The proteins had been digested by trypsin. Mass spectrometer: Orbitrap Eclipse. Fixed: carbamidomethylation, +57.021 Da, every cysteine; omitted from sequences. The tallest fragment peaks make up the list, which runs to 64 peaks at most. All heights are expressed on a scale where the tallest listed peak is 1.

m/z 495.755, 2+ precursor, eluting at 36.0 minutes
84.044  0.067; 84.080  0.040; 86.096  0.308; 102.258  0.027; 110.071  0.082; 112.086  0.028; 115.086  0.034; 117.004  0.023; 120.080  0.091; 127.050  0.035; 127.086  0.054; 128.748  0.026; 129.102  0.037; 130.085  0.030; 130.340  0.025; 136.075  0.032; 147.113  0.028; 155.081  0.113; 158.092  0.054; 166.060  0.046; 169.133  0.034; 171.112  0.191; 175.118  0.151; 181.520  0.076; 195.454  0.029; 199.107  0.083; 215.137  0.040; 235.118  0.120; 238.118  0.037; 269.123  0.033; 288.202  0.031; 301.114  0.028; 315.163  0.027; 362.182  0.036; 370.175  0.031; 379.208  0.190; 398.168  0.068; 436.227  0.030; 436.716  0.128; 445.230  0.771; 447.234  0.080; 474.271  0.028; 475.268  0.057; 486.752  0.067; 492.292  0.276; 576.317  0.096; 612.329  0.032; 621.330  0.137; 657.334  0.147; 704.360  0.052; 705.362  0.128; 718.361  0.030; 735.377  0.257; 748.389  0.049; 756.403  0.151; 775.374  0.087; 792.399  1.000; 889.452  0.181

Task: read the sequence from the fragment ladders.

The precursor is at m/z 495.755, its charge is 2+, and its neutral mass is 989.495 Da.

y ladder from the C-terminus, baseline water + proton = 19.018:
y1 175.118: +156.100 = R
y3 379.208: +204.090 = possibly F + G (order not shown)
y4 492.292: +113.084 = L/I
y5 621.330: +129.038 = E
y6 735.377: +114.047 = N
y7 792.399: +57.022 = G
y8 889.452: +97.053 = P
MH+ minus the last y ion: 101.05 = T

Here is the b series, read from the N-terminus and starting from a proton (1.007):
b2 199.107: +198.100 = possibly P + T (order not shown)
b4 370.175: +171.068 = possibly G + N (order not shown)

Putting the steps together: TPGNEL[gap 204.090]R. This is not a full sequence. Read L as L or I.

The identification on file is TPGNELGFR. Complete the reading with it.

Gap 204.090 -> GF (204.090)
Peptide mass: 989.493 Da (calculated).

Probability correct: 0.99
Fragment matches:
* 175.118 = y(1)
* 379.208 = y(3)
* 492.292 = y(4)
* 621.330 = y(5)
* 735.377 = y(6)
* 792.399 = y(7)
* 889.452 = y(8)
* 445.230 = y(8)^2+
* 199.107 = b(2)
* 370.175 = b(4)
* 158.092 = y(1)-17
* 362.182 = y(3)-17
* 475.268 = y(4)-17
* 775.374 = y(7)-17
* 436.227 = y(8)-18^2+
* 436.716 = y(8)-17^2+
* 238.118 = b(3)-18
* 171.112 = a(2)
* 486.752 = precursor-18^2+
* 127.086 = internal PG-28
* 155.081 = internal PG
* 269.123 = internal PGN
* 301.114 = internal GNE
* 398.168 = internal PGNE
* 84.044 = imm E-18
* 86.096 = imm L/I
* 112.086 = imm R-17
* 120.080 = imm F